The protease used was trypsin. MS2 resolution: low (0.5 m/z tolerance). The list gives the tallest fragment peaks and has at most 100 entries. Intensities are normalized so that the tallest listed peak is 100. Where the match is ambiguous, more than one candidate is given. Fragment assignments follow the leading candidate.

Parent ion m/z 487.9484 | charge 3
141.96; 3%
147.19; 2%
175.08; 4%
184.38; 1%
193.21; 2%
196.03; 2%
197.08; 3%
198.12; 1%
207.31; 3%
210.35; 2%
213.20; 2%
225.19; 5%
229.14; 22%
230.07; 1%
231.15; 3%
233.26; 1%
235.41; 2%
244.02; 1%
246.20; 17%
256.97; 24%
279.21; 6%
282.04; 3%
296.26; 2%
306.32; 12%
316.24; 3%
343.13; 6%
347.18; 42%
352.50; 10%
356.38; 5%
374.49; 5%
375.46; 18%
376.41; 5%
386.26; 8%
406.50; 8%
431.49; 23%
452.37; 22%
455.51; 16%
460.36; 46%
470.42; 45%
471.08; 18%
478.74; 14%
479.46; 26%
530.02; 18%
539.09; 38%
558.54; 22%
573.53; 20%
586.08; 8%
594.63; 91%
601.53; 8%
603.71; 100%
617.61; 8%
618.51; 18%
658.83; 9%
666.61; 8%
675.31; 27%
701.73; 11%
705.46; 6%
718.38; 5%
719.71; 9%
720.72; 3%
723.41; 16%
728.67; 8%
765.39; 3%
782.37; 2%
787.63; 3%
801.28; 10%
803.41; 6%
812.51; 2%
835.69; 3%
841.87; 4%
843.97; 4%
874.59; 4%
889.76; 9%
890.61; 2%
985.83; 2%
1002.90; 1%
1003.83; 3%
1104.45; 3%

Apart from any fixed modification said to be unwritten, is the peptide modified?
Yes, report methylation on E2.

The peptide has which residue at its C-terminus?
R = arginine.

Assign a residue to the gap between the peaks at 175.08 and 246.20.
The spacing of 71.12 matches alanine (A), whose residue mass is 71.04.

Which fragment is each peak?
y1 +R (175.08); y2 +A (246.20); y3 +T (347.18); y4 +L (460.36); y5 +L (573.53); y7 +DF (835.69); y9^2 +IK (539.09); y10^2 +E (603.71); y11^2 +E[Methyl] (675.31); b2 +IE[Methyl] (256.97); b3 +E (386.26); b9^2 (558.54); y9-H2O^2 (530.02); y10-H2O^2 (594.63); a2 or y2-NH3 (229.14)

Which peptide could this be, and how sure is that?
IE[Methyl]EIKDFLLTAR
Confidence in the match: highly likely, 90%